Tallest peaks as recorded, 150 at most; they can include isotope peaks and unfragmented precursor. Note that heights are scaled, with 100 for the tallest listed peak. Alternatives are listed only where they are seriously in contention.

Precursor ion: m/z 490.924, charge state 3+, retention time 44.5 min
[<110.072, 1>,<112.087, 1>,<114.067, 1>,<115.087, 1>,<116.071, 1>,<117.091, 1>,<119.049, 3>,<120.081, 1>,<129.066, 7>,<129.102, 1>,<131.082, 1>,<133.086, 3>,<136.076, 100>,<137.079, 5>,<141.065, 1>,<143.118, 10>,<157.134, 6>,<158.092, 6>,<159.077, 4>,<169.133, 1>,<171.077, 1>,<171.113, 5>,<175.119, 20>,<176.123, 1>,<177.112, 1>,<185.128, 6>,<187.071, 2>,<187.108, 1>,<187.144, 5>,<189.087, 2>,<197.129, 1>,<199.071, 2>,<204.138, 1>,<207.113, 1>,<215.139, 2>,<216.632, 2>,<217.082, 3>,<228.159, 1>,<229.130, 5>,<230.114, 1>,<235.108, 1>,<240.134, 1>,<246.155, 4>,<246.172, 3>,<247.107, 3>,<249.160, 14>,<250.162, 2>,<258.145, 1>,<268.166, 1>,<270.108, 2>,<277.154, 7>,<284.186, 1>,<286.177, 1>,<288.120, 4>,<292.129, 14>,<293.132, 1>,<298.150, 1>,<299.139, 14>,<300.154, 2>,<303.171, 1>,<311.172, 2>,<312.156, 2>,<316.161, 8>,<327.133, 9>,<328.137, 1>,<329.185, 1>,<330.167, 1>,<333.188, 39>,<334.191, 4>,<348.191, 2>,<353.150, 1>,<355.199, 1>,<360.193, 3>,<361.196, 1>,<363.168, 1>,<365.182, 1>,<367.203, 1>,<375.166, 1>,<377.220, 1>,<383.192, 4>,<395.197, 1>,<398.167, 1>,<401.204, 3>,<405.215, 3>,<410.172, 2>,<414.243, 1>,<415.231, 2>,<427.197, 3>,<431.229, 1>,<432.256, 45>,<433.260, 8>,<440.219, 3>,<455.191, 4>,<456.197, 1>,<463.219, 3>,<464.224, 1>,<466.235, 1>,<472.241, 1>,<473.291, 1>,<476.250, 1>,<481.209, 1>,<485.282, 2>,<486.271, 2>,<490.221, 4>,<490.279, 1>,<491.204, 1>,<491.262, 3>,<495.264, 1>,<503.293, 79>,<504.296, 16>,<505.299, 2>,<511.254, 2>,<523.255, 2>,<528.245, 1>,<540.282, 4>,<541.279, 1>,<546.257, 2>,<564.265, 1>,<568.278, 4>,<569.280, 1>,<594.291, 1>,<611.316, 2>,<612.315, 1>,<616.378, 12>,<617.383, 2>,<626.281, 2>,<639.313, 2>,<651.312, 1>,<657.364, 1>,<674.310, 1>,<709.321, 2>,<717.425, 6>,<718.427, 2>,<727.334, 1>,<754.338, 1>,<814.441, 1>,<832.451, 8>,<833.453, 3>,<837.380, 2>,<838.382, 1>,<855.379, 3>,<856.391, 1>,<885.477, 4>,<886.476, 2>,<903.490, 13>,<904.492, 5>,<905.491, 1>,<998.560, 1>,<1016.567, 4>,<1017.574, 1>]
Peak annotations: y1 175.119 | y2 246.155 | y3 333.188 | y4 432.256 | y4^2 216.632 | y5 503.293 | y6 616.378 | y7 717.425 | y8 832.451 | y9 903.490 | y10 1016.567 | b2 129.066 | b3 292.129 | b4 455.191 | b5 568.278 | b6 639.313 | b7 754.338 | y1-NH3 158.092 | y2-NH3 229.130 | y3-NH3 316.161 | y4-H2O 414.243 | y4-NH3 415.231 | y5-H2O 485.282 | y5-NH3 486.271 | y8-H2O 814.441 | y9-H2O 885.477 | y10-H2O 998.560 | b8-H2O 837.380 | a4 427.197 | a5 540.282 | a6 611.316 | int(SA-CO) 131.082 | int(SA-H2O) 141.065 | int(AV-CO) 143.118 | int(LA-CO) 157.134 | int(SA) 159.077 | int(AV) 171.113 | int(LA) 185.128 | int(AD) 187.071 | int(VS) 187.108 | int(TL-CO) 187.144 | int(DT-CO) 189.087 | int(TL-H2O) 197.129 | int(DT-H2O) 199.071 | int(AY-CO) 207.113 | int(TL) 215.139 | int(DT) 217.082 | int(AY) 235.108 | int(AVS-H2O) 240.134 | int(YL-CO) 249.160 | int(AVS) 258.145 | int(TLA-H2O) 268.166 | int(ADT-H2O) 270.108 | int(YL) 277.154 | int(TLA) 286.177 | int(ADT) 288.120 | int(YY-CO) 299.139 | int(LAD) 300.154 | int(DTL-H2O) 312.156 | int(YY) 327.133 | int(AVSA) 329.185 | int(DTL) 330.167 | int(YLA) 348.191 | int(LADT) 401.204 | int(YYL) 440.219 | int(YLAD) 463.219 | int(AYYL) 511.254 | imm. R-NH3 112.087 | imm. Y 136.076 | imm. Y 13C 137.079 | y1 13C 176.123 | int(YL-CO) 13C 250.162 | b3 13C 293.132 | int(YY) 13C 328.137 | y3 13C 334.191 | y4 13C 433.260 | b4 13C 456.197 | int(YLAD) 13C 464.224 | y5 13C 504.296 | y5 13C2 505.299 | b5 13C 569.280 | a6 13C 612.315 | y6 13C 617.383 | y7 13C 718.427 | y8 13C 833.453 | b8-H2O 13C 838.382 | y9-H2O 13C 886.476 | y9 13C 904.492 | y9 13C2 905.491 | y10 13C 1017.574
Likeliest peptide: GAYYLADTLAVSAR 99%
Modifications: none
Calculated monoisotopic mass: 1469.7514 Da
Intensity explained: 88%
Precursor neutral mass: 1469.750 Da
Order not shown by the fragments: G1-A2

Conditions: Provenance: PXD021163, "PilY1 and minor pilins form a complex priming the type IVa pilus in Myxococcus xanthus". Taxonomy: Myxococcus xanthus DK 1622. Protease: trypsin. Instrument of acquisition: Q Exactive.